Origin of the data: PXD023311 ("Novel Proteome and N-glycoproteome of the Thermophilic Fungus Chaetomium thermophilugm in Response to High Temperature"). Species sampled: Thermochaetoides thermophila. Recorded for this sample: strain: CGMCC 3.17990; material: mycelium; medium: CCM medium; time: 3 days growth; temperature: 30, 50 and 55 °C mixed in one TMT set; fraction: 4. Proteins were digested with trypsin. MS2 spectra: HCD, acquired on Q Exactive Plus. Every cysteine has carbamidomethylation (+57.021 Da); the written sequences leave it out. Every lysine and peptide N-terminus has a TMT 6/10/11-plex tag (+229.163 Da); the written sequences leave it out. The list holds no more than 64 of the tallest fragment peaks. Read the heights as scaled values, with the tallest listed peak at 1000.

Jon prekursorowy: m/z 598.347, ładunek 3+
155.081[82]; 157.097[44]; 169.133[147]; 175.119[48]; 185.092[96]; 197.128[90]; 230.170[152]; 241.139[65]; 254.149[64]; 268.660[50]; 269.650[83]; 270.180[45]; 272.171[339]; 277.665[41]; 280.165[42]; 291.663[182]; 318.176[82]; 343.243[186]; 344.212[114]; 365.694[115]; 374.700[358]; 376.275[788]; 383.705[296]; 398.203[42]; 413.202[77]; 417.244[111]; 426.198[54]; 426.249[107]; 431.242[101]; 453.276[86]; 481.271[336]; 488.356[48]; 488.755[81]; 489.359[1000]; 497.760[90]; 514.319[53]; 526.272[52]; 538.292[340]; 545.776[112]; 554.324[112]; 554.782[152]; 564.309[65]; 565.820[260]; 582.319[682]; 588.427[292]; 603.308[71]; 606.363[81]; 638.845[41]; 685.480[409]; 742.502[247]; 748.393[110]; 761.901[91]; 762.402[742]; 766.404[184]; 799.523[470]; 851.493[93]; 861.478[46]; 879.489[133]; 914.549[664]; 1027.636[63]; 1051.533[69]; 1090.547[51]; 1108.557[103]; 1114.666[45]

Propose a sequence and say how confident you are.
NHTPSIN[Deamidated]GGPVIK
ID confidence: very strong

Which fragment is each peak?
155.081: int(GP)
157.097: int(PS-28)
169.133: int(PV-28)
185.092: int(PS)
197.128: int(PV)
230.170: whole tag
241.139: b2^2
254.149: int(GPV)
291.663: b3^2
343.243: y4^2
344.212: b1
374.700: b5-18^2
376.275: y1
383.705: b5^2
413.202: int(PSIN[Deamidated])
431.242: b6-18^2
453.276: a2
481.271: b2
488.755: b7-18^2
489.359: y2
497.760: b7^2
514.319: y8^2
526.272: b8^2
545.776: b9-18^2
554.324: a3
554.782: b9^2
564.309: b3-18
582.319: b3
588.427: y3
603.308: b10^2
606.363: y10^2
685.480: y4
742.502: y5
748.393: b5-18
766.404: b5
799.523: y6
851.493: a6
861.478: b6-18
879.489: b6
914.549: y7
1027.636: y8
1051.533: b8
1090.547: b9-18
1108.557: b9
1114.666: y9